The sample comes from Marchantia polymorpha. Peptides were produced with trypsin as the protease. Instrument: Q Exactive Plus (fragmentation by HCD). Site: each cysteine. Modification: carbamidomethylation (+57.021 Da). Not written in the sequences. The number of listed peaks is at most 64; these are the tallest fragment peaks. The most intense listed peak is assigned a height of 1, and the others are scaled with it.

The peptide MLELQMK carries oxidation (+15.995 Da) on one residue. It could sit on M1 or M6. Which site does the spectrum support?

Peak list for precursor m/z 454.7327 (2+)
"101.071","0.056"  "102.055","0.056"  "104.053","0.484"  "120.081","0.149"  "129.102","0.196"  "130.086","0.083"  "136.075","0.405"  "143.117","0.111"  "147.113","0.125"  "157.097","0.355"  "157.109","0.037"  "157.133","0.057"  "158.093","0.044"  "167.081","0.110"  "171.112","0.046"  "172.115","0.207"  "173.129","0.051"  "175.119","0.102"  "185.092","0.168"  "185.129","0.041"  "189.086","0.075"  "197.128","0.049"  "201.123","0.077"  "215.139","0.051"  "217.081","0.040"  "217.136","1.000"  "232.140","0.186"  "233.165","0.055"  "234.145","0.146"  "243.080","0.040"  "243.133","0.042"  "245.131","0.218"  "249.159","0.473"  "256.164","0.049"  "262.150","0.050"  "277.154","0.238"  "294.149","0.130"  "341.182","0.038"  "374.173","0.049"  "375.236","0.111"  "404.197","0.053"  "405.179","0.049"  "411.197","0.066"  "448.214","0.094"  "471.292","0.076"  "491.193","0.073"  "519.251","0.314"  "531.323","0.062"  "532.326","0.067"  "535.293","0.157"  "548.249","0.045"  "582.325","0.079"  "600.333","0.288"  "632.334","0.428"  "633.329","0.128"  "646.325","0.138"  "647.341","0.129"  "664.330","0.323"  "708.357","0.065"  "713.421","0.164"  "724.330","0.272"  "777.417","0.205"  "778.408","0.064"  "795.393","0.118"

The modification sits at M6, so the peptide is MLELQM(ox)K. ion(s): b2 at 245.131, y5 at 664.330 and y6 at 777.417 | fits: M6 | does not fit: M1.

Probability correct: 99%
Ions assigned:
- 147.113: y1
- 294.149: y2
- 535.293: y4
- 664.330: y5
- 777.417: y6
- 245.131: b2
- 374.173: b3
- 129.102: y1-H2O
- 130.086: y1-NH3
- 404.197: y3-H2O
- 405.179: y3-NH3
- 471.292: y4-CH4SO
- 600.333: y5-CH4SO
- 646.325: y5-H2O
- 713.421: y6-CH4SO
- 217.136: a2
- 101.071: Q immonium
- 102.055: E immonium
- 104.053: M immonium